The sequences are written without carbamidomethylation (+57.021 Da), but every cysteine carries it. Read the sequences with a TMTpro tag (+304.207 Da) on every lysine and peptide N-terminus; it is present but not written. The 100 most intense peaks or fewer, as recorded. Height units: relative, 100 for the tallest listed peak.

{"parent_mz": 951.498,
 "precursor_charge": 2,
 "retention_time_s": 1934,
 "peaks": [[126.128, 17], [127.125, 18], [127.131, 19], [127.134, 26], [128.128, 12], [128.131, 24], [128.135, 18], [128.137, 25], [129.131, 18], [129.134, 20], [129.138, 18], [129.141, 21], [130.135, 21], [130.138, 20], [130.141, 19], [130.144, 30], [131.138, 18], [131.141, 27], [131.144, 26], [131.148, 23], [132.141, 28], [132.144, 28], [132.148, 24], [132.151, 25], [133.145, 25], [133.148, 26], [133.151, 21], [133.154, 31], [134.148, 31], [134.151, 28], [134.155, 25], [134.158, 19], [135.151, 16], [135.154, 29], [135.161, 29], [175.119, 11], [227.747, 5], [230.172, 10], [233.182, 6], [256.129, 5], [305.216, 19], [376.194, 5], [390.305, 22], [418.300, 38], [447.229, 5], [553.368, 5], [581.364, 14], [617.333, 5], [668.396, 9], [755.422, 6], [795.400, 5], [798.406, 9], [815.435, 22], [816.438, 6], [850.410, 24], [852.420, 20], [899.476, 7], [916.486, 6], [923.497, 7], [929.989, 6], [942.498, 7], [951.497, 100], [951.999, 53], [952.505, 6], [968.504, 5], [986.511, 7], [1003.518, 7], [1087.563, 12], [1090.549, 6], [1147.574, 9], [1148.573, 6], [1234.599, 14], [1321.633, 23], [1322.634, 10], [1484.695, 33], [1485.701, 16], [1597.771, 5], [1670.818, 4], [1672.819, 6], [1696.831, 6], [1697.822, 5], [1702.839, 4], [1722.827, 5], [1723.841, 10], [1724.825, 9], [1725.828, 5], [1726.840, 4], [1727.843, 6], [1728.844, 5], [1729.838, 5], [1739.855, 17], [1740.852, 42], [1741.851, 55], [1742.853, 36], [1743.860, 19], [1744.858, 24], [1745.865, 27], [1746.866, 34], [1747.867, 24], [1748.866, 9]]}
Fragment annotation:
175.12,y1 +R
376.19,y4 +GGS
447.23,y5 +A
617.33,y7 +GL
815.44,y9 +PT
916.49,y10 +T
1003.52,y11 +S
1090.55,y12 +S
1147.57,y13 +G
1234.60,y14 +S
1321.63,y15 +S
1484.70,y16 +Y
418.30,b1 +L
581.36,b2 +Y
668.40,b3 +S
755.42,b4 +S
899.48,b6 +GS
986.51,b7 +S
1087.56,b8 +T
798.41,y9-NH3
968.50,b7-H2O
390.31,a1
553.37,a2
942.50,precursor-H2O 2+
951.50,precursor 2+
256.13,int(PTG)
305.22,tag ion
126.13,reporter
127.13,reporter
127.13,reporter
127.13,reporter
128.13,reporter
128.13,reporter
128.14,reporter
128.14,reporter
129.13,reporter
129.13,reporter
129.14,reporter
129.14,reporter
130.14,reporter
130.14,reporter
130.14,reporter
130.14,reporter
131.14,reporter
131.14,reporter
131.14,reporter
131.15,reporter
132.14,reporter
132.14,reporter
132.15,reporter
132.15,reporter
133.15,reporter
133.15,reporter
133.15,reporter
133.15,reporter
134.15,reporter
134.15,reporter
134.16,reporter
134.16,reporter
135.15,reporter
135.15,reporter
135.16,reporter
816.44,y9 isotope
952.00,precursor 2+ isotope
952.51,precursor 2+ 2nd isotope
1148.57,y13 isotope
1322.63,y15 isotope
1485.70,y16 isotope
Proposed peptide: LYSSGSSTPTGLAGGSR (prob. 99%)
Mods: only the fixed ones | Molecular formula: C74[13C]7H133N21[15N]2O29 | Organism: Homo sapiens | Observed mass: 1900.981 Da

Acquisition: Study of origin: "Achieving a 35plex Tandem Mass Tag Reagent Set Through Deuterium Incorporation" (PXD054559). Source organism: Homo sapiens. The sample: material: cells. Enzyme used for proteolysis: trypsin. MS2 fragmentation method: HCD.